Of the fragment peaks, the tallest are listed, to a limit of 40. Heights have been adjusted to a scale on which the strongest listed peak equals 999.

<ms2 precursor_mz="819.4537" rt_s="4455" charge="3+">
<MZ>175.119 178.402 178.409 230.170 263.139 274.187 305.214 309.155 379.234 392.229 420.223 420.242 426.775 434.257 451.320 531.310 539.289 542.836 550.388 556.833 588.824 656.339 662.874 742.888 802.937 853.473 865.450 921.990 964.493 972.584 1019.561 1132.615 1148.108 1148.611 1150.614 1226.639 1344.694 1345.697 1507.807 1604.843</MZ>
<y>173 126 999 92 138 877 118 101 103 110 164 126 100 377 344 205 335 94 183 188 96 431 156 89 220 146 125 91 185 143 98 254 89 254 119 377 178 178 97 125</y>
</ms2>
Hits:
1. (tmtpro)-DK(tmtpro)PYPDC(cam)PFLLLDVR: 99%
Precursor error: -1.5 ppm
Matched intensity: 31%
Backbone bonds with an ion: 7 of 14
Protein: Centrosomal protein of 41 kDa (CEP41, Q9BYV8)
Position in protein: 165-179
Measured neutral mass: 2455.339 Da
Order not shown by the fragments: P3-Y4, P5-D6, P8-D13
Matched peaks:
- y1 +R, 175.119
- y2 +V, 274.187
- y8, 972.584
- y9 +C(cam), 1132.615
- y11 +PD, 1344.694
- b1 +(tmtpro)-D, 420.242
- b2++ +K(tmtpro), 426.775
- b4++ +PY, 556.833
- b6++ +PD, 662.874
- b7++ +C(cam), 742.888
- cleaved tag, 305.214
- y11 isotope, 1345.697

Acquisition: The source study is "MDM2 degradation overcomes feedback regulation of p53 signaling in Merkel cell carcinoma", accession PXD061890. Sample organism: Homo sapiens. Enzyme: trypsin. Instrument used: Orbitrap Fusion Lumos. Fragmentation used: HCD.